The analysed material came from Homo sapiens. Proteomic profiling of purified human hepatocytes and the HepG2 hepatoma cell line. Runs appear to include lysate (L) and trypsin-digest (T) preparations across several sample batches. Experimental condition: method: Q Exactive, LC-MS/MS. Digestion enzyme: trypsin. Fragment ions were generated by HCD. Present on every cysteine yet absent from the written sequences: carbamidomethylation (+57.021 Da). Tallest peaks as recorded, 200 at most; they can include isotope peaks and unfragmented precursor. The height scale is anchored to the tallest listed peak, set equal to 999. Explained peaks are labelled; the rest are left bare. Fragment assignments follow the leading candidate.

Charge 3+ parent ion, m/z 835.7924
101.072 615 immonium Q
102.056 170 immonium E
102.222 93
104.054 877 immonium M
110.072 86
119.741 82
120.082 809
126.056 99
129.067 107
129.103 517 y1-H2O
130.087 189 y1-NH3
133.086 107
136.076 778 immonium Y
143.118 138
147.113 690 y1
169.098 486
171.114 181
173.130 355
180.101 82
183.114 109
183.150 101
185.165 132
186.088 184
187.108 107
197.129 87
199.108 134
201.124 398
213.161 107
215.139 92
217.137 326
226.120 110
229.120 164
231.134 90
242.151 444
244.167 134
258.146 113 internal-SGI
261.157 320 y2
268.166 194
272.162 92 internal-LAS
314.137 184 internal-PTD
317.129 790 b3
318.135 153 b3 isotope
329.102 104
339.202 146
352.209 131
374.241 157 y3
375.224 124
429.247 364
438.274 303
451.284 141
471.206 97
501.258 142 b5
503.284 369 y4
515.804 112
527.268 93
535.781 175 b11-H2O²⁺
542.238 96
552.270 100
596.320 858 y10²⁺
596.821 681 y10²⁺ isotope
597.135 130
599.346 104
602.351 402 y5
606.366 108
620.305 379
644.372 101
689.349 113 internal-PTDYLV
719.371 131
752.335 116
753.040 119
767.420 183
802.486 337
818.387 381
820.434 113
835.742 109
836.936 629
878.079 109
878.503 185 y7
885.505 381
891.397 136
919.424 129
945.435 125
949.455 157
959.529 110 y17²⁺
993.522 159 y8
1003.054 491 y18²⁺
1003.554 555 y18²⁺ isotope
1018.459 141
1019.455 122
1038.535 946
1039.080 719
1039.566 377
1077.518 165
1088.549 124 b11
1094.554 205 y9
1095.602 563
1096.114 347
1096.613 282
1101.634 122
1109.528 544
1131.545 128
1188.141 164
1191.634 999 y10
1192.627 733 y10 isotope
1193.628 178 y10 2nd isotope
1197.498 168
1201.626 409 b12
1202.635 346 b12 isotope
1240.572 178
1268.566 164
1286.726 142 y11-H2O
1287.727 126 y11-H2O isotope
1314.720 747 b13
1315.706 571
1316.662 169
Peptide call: MGQLASGIRSSLLPTDYLVEINK, probability 0.99
Mods: none
Elemental formula: C110H185N29O35S
Theoretical neutral mass: 2504.3309 Da
Precursor mass error: +9.8 ppm
From protein: Utrophin (UTRN, P46939)
Residues: 1856-1878